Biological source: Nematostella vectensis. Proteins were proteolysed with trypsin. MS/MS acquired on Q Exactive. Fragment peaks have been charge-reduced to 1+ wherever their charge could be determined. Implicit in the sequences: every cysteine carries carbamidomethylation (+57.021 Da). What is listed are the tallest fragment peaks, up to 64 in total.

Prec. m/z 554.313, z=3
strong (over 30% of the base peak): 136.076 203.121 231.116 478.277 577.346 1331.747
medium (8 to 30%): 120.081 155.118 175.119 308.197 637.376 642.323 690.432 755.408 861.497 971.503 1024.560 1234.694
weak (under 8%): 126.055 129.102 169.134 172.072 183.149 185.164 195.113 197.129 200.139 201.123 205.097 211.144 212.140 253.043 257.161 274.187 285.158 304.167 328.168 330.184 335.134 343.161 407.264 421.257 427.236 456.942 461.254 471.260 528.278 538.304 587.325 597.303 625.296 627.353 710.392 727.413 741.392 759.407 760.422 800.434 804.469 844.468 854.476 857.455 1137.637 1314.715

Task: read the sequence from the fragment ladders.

The precursor, m/z 554.313 with charge state 3+, has neutral mass 1659.917 Da.

y series, read from the C-terminus, starting from water plus a proton (19.018):
y1 175.119: +156.101 = R
y2 274.187: +99.068 = V
y3 421.257: +147.070 = F
y4 478.277: +57.020 = G
y5 577.346: +99.069 = V
y6 690.432: +113.086 = L/I
y7 804.469: +114.037 = N
y8 861.497: +57.028 = G
y9 1024.560: +163.063 = Y
y10 1137.637: +113.077 = L/I
y11 1234.694: +97.057 = P
y12 1331.747: +97.053 = P
What remains between the final y ion and the whole peptide (MH+)? 329.18 = a gap of unknown composition

b ions read from the N-terminal end; the starting point is a proton (1.007):
b2 231.116: +230.109 = perhaps E + T, or M + V (order unknown)
b3 330.184: +99.068 = V
b4 427.236: +97.052 = P
b6 637.376: +210.140 = perhaps L/I + P (order unknown)
b7 800.434: +163.058 = Y
b8 857.455: +57.021 = G
b9 971.503: +114.048 = N

Sequence with mass gaps: [230.109 Da]VPPLYGNLVGFVR. Any L could be I.

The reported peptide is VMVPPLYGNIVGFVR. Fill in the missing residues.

The gap of 230.109 is VM, calculated 230.109.
Whole peptide: calculated 1659.917 Da, measured 1659.917.

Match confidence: very high, 99%
Peaks accounted for: 120.081 -> imm. F, 136.076 -> imm. Y, 169.134 -> internal VP-CO, 172.072 -> internal GN, 175.119 -> y(1), 183.149 -> internal PL-CO, 195.113 -> internal PP, 197.129 -> internal VP, 203.121 -> a(2), 205.097 -> internal GF, 211.144 -> internal PL, 231.116 -> b(2), 257.161 -> y(2)-NH3, 274.187 -> y(2), 285.158 -> internal GNI, 304.167 -> internal VGF, 308.197 -> internal PPL, 328.168 -> internal MVP, 330.184 -> b(3), 335.134 -> internal YGN, 407.264 -> internal VPPL, 421.257 -> y(3), 427.236 -> b(4), 461.254 -> y(4)-NH3, 471.260 -> internal PPLY, 478.277 -> y(4), 528.278 -> internal PPLYG, 577.346 -> y(5), 637.376 -> b(6), 642.323 -> internal PPLYGN, 690.432 -> y(6), 800.434 -> b(7), 804.469 -> y(7), 844.468 -> y(8)-NH3, 857.455 -> b(8), 861.497 -> y(8), 971.503 -> b(9), 1024.560 -> y(9), 1137.637 -> y(10), 1234.694 -> y(11), 1314.715 -> y(12)-NH3, 1331.747 -> y(12)